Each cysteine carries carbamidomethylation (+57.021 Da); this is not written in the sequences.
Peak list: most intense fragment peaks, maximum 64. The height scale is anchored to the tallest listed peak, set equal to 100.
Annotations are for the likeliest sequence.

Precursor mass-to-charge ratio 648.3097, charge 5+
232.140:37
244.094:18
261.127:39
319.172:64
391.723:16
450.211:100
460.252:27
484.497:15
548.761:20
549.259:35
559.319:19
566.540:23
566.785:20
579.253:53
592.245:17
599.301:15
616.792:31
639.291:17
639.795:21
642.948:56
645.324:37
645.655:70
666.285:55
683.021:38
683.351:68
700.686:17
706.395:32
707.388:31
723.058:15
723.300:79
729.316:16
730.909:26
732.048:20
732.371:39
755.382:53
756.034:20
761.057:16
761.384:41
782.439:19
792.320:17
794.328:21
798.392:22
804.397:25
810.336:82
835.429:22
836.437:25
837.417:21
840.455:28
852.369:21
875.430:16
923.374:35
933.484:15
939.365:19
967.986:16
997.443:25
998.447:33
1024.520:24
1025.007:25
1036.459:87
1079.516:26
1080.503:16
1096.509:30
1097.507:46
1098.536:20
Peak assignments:
y2+ +GR: 232.140
y3+ +S: 319.172
y4+ +M: 450.211
y5+ +E: 579.253
y6+ +S: 666.285
y7+ +G: 723.300
y8+ +S: 810.336
b8+: 875.430
b10++ +KE: 566.785
y8-H2O+: 792.320
b18-NH3++: 967.986
b19-NH3++: 1024.520
Candidate: QAPQVHVDKEVAHRPGSDLFSESGSEMSGR
How sure: 90%
Elemental formula: C135H213N43O48S
Error: -4.6 ppm
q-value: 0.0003
Species: Cricetulus griseus
Measured neutral mass: 3236.512 Da

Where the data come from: Sample origin: Cricetulus griseus. Conditions of this sample: strain: CHO-K1 (monoclonal antibody producing); material: cells; medium: SFM-II; treatment: 37 °C (no shift). Proteins were subjected to digestion with trypsin. Measured on Orbitrap Eclipse (HCD).